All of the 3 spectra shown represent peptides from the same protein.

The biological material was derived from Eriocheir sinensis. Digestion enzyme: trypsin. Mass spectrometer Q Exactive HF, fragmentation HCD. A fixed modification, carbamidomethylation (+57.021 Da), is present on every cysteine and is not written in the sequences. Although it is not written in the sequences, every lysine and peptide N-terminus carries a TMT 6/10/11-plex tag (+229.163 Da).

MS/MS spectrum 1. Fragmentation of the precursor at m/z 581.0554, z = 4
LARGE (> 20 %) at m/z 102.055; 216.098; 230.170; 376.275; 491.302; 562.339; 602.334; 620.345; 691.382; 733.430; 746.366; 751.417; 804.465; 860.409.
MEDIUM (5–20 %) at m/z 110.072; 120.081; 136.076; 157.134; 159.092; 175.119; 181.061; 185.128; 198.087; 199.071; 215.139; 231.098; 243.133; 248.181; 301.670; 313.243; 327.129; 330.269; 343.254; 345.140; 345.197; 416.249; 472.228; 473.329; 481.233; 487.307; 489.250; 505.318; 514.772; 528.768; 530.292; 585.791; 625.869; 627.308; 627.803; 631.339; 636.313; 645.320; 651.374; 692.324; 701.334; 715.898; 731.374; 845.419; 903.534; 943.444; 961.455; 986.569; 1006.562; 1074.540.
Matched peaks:
ion	m/z
y1	376.275
y2	491.302
y3	620.345
y4	733.430
y5	804.465
y6	903.534
b1	416.249
b2	530.292
b3	631.339
b4	746.366
b5	860.409
b6	961.455
b7	1074.540
y3-H2O	602.334
y3-H2O++	301.670
b6-H2O	943.444
internal-AL-CO	157.134
internal-AL	185.128
internal-NT-H2O	198.087
internal-TL	215.139
internal-NT	216.098
internal-TE	231.098
internal-LE	243.133
internal-NTE-H2O	327.129
internal-NTE	345.140
imm(E)	102.055
imm(W)	159.092
tag ion	230.170
Possible identities: {"WNTDNTLNTEVALEDK": 0.99}

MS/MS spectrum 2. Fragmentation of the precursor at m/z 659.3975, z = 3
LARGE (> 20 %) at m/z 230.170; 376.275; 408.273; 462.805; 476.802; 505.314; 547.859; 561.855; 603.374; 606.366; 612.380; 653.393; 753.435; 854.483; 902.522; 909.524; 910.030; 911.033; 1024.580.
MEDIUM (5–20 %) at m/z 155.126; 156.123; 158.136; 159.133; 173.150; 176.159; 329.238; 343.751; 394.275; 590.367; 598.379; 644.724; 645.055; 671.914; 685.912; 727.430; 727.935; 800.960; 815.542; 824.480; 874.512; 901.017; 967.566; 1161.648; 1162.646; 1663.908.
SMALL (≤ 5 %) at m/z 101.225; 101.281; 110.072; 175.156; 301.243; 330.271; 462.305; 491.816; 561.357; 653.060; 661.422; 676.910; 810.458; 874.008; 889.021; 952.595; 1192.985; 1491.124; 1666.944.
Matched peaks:
ion	m/z
y1	376.275
y2	505.314
y3	606.366
y4	753.435
y5	854.483
y6	967.566
y7	1024.580
y8	1161.648
y10++	824.480
b1	329.238
b2++	343.751
b3	815.542
b3++	408.273
b4	952.595
b4++	476.802
b6++	561.855
b7++	612.380
b8++	685.912
b10++	800.960
b7-H2O++	603.374
b8-H2O++	676.910
b9-H2O++	727.430
a1	301.243
parent-H2O+++	653.393
imm(H)	110.072
tag ion	230.170
b9-H2O++ 13C	727.935
Possible identities: {"VKEHGLTFTEK": 0.99}

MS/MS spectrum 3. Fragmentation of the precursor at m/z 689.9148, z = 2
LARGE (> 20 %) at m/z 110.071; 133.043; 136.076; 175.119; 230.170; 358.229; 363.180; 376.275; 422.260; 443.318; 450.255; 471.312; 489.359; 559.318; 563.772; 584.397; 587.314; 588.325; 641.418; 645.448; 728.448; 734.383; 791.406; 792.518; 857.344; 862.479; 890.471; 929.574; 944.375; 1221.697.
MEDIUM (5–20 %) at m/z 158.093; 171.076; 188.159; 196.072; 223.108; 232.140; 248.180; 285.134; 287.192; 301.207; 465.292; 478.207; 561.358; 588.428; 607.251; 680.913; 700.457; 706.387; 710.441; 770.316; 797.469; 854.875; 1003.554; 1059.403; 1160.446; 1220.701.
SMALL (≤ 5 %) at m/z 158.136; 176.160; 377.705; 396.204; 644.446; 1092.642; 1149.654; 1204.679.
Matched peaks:
ion	m/z
y1	376.275
y2	489.359
y3	588.428
y4	645.448
y5	792.518
y6	929.574
y6++	465.292
y7	1092.642
b1	287.192
b2	450.255
b3	587.314
b4	734.383
b5	791.406
b5++	396.204
b6	890.471
b7	1003.554
a2	422.260
a3	559.318
a4	706.387
a6	862.479
parent-H2O++	680.913
imm(H)	110.071
imm(Y)	136.076
tag ion	230.170
Possible identities: {"GYHFGVLK": 0.99}

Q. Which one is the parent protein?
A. Voltage-dependent anion-selective channel (D9IG67).

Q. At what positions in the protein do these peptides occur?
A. GYHFGVLK (20-27), VKEHGLTFTEK (63-73), WNTDNTLNTEVALEDK (74-89).

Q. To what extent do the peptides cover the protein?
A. 12% coverage, from 35 of 282 residues.